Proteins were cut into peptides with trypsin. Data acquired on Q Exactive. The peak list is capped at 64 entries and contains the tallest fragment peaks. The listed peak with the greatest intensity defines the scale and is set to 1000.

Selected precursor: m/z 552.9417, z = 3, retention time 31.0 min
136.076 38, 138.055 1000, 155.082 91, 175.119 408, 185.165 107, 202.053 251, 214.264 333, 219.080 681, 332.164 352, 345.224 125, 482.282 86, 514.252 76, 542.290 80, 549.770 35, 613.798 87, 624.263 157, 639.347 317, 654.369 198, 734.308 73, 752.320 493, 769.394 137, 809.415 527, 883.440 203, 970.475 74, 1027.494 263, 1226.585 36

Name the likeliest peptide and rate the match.
1. AM[Oxidation]LVAGAGSNDTAHAVR, 99%

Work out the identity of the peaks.
b2 at 219.080, y1 at 175.119, b3 at 332.164, y10 at 1027.494, y8 at 883.440, y6 at 654.369, y7 at 769.394, y3 at 345.224, b2-CH4SO at 155.082, y13++ at 613.798, y4 at 482.282, y10++ at 514.252, y9 at 970.475, y13 at 1226.585, y11++ at 549.770